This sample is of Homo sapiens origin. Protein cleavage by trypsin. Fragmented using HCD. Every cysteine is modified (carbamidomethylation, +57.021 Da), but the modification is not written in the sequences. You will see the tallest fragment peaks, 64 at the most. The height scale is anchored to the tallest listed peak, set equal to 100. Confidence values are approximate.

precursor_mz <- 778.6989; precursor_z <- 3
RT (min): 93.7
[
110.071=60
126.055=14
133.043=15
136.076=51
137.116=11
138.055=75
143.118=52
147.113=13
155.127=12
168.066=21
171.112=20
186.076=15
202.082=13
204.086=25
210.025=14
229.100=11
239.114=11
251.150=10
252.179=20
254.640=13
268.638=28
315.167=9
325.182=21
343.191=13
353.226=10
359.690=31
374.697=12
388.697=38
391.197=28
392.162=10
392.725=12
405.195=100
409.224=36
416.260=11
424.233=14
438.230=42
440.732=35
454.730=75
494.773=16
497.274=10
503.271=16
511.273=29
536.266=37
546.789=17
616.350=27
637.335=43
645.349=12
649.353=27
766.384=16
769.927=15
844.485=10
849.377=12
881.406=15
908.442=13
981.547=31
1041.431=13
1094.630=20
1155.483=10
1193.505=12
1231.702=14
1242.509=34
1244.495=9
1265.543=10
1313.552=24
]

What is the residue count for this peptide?
Residue count: 19.

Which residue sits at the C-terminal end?
Lysine, symbol K.

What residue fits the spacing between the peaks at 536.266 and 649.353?
Between the peaks lies a gap of 113.087, matching leucine or isoleucine (L/I), for which the residue mass is 113.084.

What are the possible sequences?
1. (carb)-RQAHLCVLASNCDEPMYVK, confident

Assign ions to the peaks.
405.195: b6 2+, 454.730: b7 2+, 110.071: imm. H, 136.076: imm. Y, 637.335: y5, 536.266: b4, 1242.509: y10, 511.273: b8 2+, 268.638: b4 2+, 649.353: b5, 1313.552: y11, 325.182: b5 2+, 546.789: b9 2+, 766.384: y6, 881.406: y7, 133.043: imm. C(cam), 147.113: y1, 908.442: b7, 202.082: int. SN, 1041.431: y8, 849.377: b14 2+, 229.100: int. PM, 1155.483: y9, 251.150: int. HL, 392.162: int. PMY

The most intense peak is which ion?
m/z 405.195 is identified as b6 2+, representing the first 6 residues (RQAHLC), charge 2+.

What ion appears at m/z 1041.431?
m/z 1041.431 is identified as y8, representing the last 8 residues (CDEPMYVK), charge 1+.